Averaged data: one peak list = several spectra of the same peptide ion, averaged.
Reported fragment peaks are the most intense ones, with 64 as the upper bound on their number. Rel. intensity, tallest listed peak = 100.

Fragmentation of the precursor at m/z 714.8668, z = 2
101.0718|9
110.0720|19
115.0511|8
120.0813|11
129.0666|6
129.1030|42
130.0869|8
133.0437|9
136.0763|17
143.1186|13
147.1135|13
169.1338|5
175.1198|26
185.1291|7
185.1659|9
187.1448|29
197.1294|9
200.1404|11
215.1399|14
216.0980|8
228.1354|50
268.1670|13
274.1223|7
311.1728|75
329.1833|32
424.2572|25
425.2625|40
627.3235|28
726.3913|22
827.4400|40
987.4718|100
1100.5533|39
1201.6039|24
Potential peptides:
1) [+43.0058]-ALTIC[+57.0215]TVSDHIR: 99%
Chemical formula: C59H101N19O20S | Intensity explained: 79% | Protein match: Purine nucleoside phosphorylase DeoD-type (deoD, P0ABP8)
Peaks accounted for: imm(H) at 110.07 | b1 at 115.05 | imm(C(cam)) at 133.04 | y1 at 175.12 | internal-LT-CO at 187.14 | internal-LT-H2O at 197.13 | a2 at 200.14 | internal-LT at 215.14 | b2 at 228.14 | internal-IC[+57.0215] at 274.12 | b3-H2O at 311.17 | b3 at 329.18 | b4-H2O at 424.26 | y3 at 425.26 | y5 at 627.32 | y6 at 726.39 | y7 at 827.44 | y8 at 987.47 | y9 at 1100.55 | y10 at 1201.60

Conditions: Sample organism: Escherichia coli. How were the ions fragmented? By HCD.